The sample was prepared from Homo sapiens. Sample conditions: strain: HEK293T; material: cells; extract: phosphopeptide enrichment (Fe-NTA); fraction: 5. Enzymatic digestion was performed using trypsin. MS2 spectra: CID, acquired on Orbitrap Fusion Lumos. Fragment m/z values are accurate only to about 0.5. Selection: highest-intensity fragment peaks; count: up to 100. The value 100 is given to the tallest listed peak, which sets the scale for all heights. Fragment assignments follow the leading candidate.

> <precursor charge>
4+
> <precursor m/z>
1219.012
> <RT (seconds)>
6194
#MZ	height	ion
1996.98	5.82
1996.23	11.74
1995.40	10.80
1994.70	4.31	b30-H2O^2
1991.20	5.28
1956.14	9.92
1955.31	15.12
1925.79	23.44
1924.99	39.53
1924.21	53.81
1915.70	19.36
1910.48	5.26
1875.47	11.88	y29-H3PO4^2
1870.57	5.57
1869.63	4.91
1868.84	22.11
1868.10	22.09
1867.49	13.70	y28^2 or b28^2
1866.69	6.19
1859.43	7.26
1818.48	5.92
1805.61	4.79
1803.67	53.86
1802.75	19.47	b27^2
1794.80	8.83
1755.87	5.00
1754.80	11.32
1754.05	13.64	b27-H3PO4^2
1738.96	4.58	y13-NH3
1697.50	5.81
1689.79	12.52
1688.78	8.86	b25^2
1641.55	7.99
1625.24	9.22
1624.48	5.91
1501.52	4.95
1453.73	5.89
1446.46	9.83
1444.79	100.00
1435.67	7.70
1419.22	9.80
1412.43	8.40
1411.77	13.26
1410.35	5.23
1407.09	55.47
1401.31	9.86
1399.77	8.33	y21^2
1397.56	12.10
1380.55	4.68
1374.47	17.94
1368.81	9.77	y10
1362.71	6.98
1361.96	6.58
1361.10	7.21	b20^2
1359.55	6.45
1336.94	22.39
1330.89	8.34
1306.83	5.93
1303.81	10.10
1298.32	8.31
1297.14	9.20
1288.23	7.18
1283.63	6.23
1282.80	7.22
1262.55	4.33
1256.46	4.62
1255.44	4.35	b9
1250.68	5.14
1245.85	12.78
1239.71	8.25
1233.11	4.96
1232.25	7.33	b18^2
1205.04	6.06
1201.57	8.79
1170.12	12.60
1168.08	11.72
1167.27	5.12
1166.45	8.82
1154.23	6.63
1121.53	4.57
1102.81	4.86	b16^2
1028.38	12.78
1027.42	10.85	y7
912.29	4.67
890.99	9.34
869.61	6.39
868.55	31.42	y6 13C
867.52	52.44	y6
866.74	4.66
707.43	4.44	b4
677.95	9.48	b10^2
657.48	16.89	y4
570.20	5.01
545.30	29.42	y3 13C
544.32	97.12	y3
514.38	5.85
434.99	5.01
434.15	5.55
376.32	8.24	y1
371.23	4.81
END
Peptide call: (tmt)-HQIVTMSNDVS(ph)EEES(ph)EEEEEDS(ph)DEEEVELC(cam)PILPAK(tmt)
Match probability: 25%
Runners-up: (tmt)-HQIVTMS(ph)NDVS(ph)EEESEEEEEDS(ph)DEEEVELC(cam)PILPAK(tmt), 20%; (tmt)-HQIVTMS(ph)NDVSEEES(ph)EEEEEDS(ph)DEEEVELC(cam)PILPAK(tmt), 15%; (tmt)-HQIVT(ph)MSNDVS(ph)EEESEEEEEDS(ph)DEEEVELC(cam)PILPAK(tmt), 5%; anything else, 35%
These differ only in where the modification sits.
Observed mass: 4872.019 Da